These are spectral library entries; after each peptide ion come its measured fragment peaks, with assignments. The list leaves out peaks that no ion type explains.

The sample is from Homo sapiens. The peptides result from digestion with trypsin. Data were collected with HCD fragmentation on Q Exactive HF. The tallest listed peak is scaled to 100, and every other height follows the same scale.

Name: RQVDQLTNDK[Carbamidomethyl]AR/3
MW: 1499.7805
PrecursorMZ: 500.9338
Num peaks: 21
175.1199 26 y1
246.1577 10 y2
250.1362 8 b4(2+)
285.1674 11 b2
330.6762 8 y5(2+)
356.2423 4 a3
381.2002 10 y6(2+)
384.2369 17 b3
421.2332 4 b7(2+)
431.2744 19 y3
495.2642 12 prec-NH3(3+)
499.2647 70 b4
546.3005 22 y4
627.3242 100 b5
643.3199 13 y5-NH3
660.3470 53 y5
712.4146 12 a6
740.4057 21 b6
744.3735 13 y6-NH3
761.3954 64 y6
874.4725 8 y7
Match confidence: 0.90

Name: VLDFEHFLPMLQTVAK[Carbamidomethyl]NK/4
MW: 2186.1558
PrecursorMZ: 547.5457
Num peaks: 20
173.1290 15 int. TV-CO
183.1134 14 int. TV-H2O
185.1652 100 a2
201.1241 26 int. TV
213.1598 30 b2
229.0995 12 int. PM
261.1570 22 y2
414.2429 11 y7-H2O(2+)
414.7373 15 y7-NH3(2+)
446.2737 24 y3
517.3100 78 y4
529.2049 12 int. DFEH
593.8356 16 y10(2+)
616.3802 40 y5
717.4262 83 y6
828.4604 31 y7-NH3
845.4816 25 y7
888.4245 12 b7
1001.5088 29 b8
1229.5930 12 b10
Match confidence: 0.90